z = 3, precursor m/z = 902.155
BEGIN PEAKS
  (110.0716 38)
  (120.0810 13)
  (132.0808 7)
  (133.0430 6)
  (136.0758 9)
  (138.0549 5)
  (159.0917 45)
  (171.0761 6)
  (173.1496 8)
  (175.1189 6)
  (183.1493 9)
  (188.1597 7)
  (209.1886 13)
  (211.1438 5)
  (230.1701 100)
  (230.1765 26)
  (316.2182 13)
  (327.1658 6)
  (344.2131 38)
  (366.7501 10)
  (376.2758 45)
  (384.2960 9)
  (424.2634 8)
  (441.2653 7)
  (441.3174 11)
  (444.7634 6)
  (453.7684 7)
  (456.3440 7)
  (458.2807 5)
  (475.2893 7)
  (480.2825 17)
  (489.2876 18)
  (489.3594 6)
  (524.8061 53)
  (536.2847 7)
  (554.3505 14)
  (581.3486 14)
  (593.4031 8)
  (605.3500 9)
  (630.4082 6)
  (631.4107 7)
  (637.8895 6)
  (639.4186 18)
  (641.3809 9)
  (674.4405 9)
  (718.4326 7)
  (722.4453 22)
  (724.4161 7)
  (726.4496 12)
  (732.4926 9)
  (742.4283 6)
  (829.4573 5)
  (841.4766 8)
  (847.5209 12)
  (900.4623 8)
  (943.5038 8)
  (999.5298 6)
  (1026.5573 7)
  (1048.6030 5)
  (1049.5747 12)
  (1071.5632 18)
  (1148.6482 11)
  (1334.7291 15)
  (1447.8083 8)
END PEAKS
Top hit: [TMT6plex]-NPLSTSNQWLWVSDDTVRK[TMT6plex] (prob. 0.99)
PTMs: a TMT 6/10/11-plex tag on the N-terminus and a TMT 6/10/11-plex tag on K19
Elemental formula: C115[13C]8H192N30[15N]2O36
Calculated mass: 2703.4386 Da
Cleavages seen: 15 of 18
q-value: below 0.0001
Source protein: Ubiquitin carboxyl-terminal hydrolase 30 (USP30, Q70CQ3)
Residues: 465-483
Protein's organism: Homo sapiens
Neutral mass: 2703.443 Da
Peak identities: 376.28 (y(1)), 732.49 (y(4)), 366.75 (y(4)(2+)), 847.52 (y(5)), 424.26 (y(5)(2+)), 1049.57 (y(7)), 1148.65 (y(8)), 1334.73 (y(9)), 1447.81 (y(10)), 724.42 (y(10)(2+)), 344.21 (b(1)), 441.27 (b(2)), 554.35 (b(3)), 641.38 (b(4)), 742.43 (b(5)), 829.46 (b(6)), 943.50 (b(7)), 1071.56 (b(8)), 316.22 (a(1)), 159.09 (imm W), 230.17 (intact tag)

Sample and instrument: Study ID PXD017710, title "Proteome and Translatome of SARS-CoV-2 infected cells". organism=Homo sapiens. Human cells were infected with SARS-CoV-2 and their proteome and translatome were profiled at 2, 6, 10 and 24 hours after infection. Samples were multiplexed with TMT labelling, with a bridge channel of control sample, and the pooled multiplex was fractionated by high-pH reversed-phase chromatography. Sample details: run type: fraction series; material: cells; fraction: 7. Digestion protease: trypsin. Run on Q Exactive HF, fragmented with HCD.